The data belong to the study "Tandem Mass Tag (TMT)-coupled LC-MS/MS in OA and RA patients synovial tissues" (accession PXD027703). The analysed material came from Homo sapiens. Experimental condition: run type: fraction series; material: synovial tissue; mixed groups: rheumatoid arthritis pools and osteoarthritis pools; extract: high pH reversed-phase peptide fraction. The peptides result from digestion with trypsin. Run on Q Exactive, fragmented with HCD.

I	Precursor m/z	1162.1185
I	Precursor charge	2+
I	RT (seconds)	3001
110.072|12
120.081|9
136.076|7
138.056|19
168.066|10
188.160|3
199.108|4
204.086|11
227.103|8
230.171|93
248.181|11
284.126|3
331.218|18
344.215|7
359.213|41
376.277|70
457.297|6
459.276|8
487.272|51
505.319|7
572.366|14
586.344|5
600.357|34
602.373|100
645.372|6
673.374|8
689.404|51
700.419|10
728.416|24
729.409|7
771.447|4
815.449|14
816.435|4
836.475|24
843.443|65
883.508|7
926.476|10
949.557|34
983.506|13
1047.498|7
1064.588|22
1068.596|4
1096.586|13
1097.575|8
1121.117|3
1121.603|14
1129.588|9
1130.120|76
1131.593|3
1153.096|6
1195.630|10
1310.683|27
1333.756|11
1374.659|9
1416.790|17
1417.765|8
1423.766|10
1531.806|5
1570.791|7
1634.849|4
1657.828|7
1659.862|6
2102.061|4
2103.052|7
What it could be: {"(tmt)-EQLQDM(ox)GLVDLFSPEK(tmt)": "99%"}
PTMs: a TMT 6/10/11-plex tag on the N-terminus, oxidation on M6 and a TMT 6/10/11-plex tag on K16
Bond coverage: 14 of 15
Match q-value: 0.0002
Observed mass: 2322.222 Da
Stretches of unproven order: L8-V9
Annotation: 376.277 is y(1)+; 505.319 is y(2)+; 602.373 is y(3)+; 689.404 is y(4)+; 836.475 is y(5)+; 949.557 is y(6)+; 1064.588 is y(7)+; 1333.756 is y(10)+; 359.213 is b(1)+; 487.272 is b(2)+; 600.357 is b(3)+; 728.416 is b(4)+; 843.443 is b(5)+; 1047.498 is b(7)+; 1416.790 is y(11)-CH4SO+; 926.476 is b(6)-CH4SO+; 983.506 is b(7)-CH4SO+; 1096.586 is b(8)-CH4SO+; 1310.683 is b(10)-CH4SO+; 1423.766 is b(11)-CH4SO+; 331.218 is a(1)+; 459.276 is a(2)+; 572.366 is a(3)+; 700.419 is a(4)+; 815.449 is a(5)+; 1130.120 is precursor-CH4SO++; 199.108 is int. PE-CO; 227.103 is int. PE; 120.081 is Imm-F; 230.171 is intact tag